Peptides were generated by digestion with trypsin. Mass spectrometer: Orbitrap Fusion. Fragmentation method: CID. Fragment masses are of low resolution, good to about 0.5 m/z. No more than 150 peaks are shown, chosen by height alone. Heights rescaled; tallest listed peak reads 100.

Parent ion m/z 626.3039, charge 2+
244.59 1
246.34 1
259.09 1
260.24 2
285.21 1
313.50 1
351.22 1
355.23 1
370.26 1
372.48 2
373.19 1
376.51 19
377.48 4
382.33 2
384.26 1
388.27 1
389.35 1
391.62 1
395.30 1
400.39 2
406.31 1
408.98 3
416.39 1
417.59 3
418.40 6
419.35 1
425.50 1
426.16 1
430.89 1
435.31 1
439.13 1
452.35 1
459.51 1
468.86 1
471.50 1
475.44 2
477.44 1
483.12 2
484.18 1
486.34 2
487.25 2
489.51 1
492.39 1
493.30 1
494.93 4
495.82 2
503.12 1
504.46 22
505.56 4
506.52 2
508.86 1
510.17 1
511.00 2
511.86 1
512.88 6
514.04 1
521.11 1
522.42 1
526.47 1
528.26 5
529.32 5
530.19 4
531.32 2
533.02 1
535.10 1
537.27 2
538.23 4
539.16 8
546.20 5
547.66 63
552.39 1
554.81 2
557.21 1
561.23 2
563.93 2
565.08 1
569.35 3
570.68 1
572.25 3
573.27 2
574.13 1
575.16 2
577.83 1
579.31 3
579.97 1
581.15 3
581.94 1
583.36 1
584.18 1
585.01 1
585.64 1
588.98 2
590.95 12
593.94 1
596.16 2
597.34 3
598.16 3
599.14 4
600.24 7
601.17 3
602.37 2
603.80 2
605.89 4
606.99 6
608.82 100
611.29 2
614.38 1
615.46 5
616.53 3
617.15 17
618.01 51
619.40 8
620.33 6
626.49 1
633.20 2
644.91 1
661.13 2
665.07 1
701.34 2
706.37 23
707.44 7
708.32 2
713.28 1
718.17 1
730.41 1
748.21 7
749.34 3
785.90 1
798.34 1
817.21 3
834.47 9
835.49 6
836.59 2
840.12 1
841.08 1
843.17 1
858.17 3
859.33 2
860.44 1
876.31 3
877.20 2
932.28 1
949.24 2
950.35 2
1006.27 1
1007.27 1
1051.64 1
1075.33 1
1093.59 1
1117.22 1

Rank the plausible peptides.
SASGDQSDQK(tmt) (near certain, 99%)

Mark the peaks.
376.51 (y1), 504.46 (y2), 619.40 (y3), 706.37 (y4), 834.47 (y5), 547.66 (y8²⁺), 546.20 (b6), 748.21 (b8), 876.31 (b9), 528.26 (b6-H2O), 617.15 (precursor-H2O²⁺), 377.48 (y1+i), 505.56 (y2+i), 707.44 (y4+i), 749.34 (b8+i), 835.49 (y5+i), 877.20 (b9+i)

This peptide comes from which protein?
Prolyl 4-hydroxylase subunit alpha-1 (P4ha1, Q60715), residues 261 to 270.

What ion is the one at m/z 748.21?
Peak at m/z 748.21, assigned b8: the first 8 residues (SASGDQSD), charge 1+.

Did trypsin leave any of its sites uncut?
No, none.

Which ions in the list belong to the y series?
y1, y2, y3, y4, y5 and y8.